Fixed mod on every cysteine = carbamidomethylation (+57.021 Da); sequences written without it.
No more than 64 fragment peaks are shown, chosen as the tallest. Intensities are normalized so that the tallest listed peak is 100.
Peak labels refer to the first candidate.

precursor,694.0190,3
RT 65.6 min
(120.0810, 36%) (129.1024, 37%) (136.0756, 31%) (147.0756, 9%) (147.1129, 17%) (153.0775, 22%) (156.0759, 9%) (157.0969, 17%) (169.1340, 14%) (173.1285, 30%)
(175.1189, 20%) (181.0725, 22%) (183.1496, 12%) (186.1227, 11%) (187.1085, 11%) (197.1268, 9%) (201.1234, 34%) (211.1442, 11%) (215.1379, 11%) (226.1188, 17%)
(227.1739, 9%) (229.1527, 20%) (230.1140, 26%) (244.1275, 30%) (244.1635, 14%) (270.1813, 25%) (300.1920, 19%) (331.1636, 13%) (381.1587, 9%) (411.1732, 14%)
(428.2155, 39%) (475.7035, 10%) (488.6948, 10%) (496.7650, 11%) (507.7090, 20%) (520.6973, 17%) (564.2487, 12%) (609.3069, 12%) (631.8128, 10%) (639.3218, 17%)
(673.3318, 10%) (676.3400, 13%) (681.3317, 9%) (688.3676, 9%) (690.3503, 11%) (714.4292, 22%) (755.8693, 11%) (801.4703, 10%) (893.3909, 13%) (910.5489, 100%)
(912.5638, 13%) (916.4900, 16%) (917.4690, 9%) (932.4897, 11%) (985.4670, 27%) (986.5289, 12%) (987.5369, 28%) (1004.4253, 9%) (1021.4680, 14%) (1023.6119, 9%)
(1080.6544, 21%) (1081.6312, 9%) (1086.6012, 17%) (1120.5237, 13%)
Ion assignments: 175.1189 = y1 +R, 714.4292 = y7, 910.5489 = y9 +PV, 1080.6544 = y11 +GL, 181.0725 = b1 +[+43.0058]-H, 153.0775 = a1, 136.0756 = Imm-Y
Suggested sequence: [+43.0058]-HYDSVAM[+15.9949]HGLPVGVQVVGR
Certainty: 0.35
Precursor neutral mass: 2079.035 Da

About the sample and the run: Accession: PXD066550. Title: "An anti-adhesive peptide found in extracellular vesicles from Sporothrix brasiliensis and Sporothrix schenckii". The specimen is from Sporothrix sp. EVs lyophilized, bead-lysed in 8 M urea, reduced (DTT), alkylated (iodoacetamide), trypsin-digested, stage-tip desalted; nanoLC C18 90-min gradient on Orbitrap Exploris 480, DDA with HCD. The proteins underwent trypsin digestion. Spectra from Orbitrap Exploris 480, fragmentation method HCD.